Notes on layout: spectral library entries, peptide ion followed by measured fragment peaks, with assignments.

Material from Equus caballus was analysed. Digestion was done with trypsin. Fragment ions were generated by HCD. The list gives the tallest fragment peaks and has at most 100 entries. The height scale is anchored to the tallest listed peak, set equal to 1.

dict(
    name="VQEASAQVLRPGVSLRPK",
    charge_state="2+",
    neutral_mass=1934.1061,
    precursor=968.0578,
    masses=np.array([194.081, 200.103, 204.085, 211.107, 226.154, 228.134, 234.922, 244.165, 253.165, 258.108, 270.108, 329.145, 329.182, 341.145, 357.176, 368.193, 383.239, 428.213, 497.233, 515.239, 568.271, 568.348, 586.283, 593.340, 600.381, 610.366, 668.399, 710.940, 714.342, 725.431, 726.430, 781.462, 781.965, 789.976, 790.969, 813.408, 832.484, 835.521, 836.501, 837.488, 845.983, 846.481, 853.524, 855.492, 895.006, 895.508, 904.013, 905.195, 910.009, 924.008, 926.492, 938.536, 939.526, 947.052, 950.546, 951.037, 953.061, 959.054, 959.551, 977.585, 992.598, 1054.605, 1082.594, 1105.682, 1191.734, 1192.715, 1204.744, 1307.773, 1332.815, 1362.779, 1403.845, 1422.807, 1423.775, 1449.845, 1490.880, 1507.865, 1536.870, 1552.875, 1561.910, 1562.908, 1647.941, 1674.934, 1675.906, 1690.969]),
    heights=np.array([0.01, 0.01, 0.02, 0.07, 0.04, 0.22, 0.01, 0.13, 0.02, 0.05, 0.01, 0.05, 0.01, 0.01, 0.11, 0.01, 0.02, 0.05, 0.01, 0.01, 0.02, 0.02, 0.05, 0.02, 0.02, 0.05, 0.02, 0.02, 0.02, 0.07, 0.07, 0.05, 0.06, 0.19, 0.08, 0.02, 0.07, 0.01, 0.05, 0.02, 0.02, 0.30, 0.38, 0.11, 0.02, 0.04, 1.00, 0.02, 0.02, 0.02, 0.01, 0.02, 0.02, 0.04, 0.02, 0.05, 0.05, 0.19, 0.59, 0.02, 0.05, 0.02, 0.14, 0.12, 0.04, 0.02, 0.07, 0.02, 0.07, 0.02, 0.04, 0.02, 0.02, 0.01, 0.05, 0.04, 0.02, 0.06, 0.02, 0.04, 0.02, 0.08, 0.02, 0.04]),
    ann=["", "int AQ", "", "b(2)-NH3", "y(2)-H2O", "b(2)", "", "y(2)", "", "int QE", "", "int QEA", "a(3)", "", "b(3)", "", "y(3)-NH3", "b(4)", "b(5)-H2O", "", "b(6)-H2O", "", "b(6)", "", "y(5)", "int PGVSLR", "", "y(13)++", "b(7)", "", "", "y(15)-NH3++", "y(15)-NH3++ isotope", "y(15)++", "", "b(8)", "", "y(8)-H2O", "y(8)-NH3", "", "y(16)-NH3++", "b(16)++", "y(8)", "", "b(17)++", "b(17)++ isotope", "", "", "y(17)-NH3++", "", "b(9)", "", "", "", "", "", "", "parent-H2O++", "parent-NH3++", "", "y(9)-NH3", "a(10)", "b(10)", "y(10)-NH3", "", "", "y(11)-NH3", "", "y(12)-NH3", "", "y(13)-NH3", "", "", "", "y(14)-NH3", "", "", "", "y(15)-NH3", "y(15)-NH3 isotope", "", "b(16)-NH3", "", "y(16)-NH3"]
)
Estimated confidence: 99%